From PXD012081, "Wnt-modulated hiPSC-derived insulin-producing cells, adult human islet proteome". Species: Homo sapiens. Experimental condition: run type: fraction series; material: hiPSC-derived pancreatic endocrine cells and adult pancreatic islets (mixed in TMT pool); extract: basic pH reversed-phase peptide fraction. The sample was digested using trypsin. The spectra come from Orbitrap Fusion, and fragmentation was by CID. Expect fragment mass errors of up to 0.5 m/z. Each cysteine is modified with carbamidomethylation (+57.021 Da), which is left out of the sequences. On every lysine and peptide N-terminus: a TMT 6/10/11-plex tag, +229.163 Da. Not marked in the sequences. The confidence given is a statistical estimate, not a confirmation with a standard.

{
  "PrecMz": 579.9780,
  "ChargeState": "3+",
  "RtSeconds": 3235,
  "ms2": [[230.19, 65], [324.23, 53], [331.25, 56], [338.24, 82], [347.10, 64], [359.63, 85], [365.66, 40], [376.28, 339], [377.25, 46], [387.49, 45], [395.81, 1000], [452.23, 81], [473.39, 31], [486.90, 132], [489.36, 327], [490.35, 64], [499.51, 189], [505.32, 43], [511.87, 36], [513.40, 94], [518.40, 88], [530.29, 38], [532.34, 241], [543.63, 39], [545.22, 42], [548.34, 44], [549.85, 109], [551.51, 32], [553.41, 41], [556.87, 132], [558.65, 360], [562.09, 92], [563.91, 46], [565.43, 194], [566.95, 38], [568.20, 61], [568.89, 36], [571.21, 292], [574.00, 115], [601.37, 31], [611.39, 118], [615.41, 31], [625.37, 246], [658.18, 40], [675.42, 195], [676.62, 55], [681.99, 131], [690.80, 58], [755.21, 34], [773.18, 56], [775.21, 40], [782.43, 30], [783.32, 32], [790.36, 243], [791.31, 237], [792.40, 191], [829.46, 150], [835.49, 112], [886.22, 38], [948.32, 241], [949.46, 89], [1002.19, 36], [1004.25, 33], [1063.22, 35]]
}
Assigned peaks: 376.28 y1+ +K, 489.36 y2+ +I, 675.42 y3+ +W, 835.49 y4+ +C, 790.36 b4+, 395.81 b4++, 452.23 b5++ +I, 625.37 b7++ +CW, 681.99 b8++ +I, 518.40 a2+, 338.24 b3++ or y3++, 532.34 y6++ or b6++, 574.00 precursor-H2O+++, 377.25 y1+ 13C, 490.35 y2+ 13C
Candidates:
1. RCEDICWIK [very strong]
Calculated monoisotopic mass: 1736.9108 Da
Bonds covered: 5 of 8
Species: Homo sapiens
Order not fixed by the main ion series: R1-D4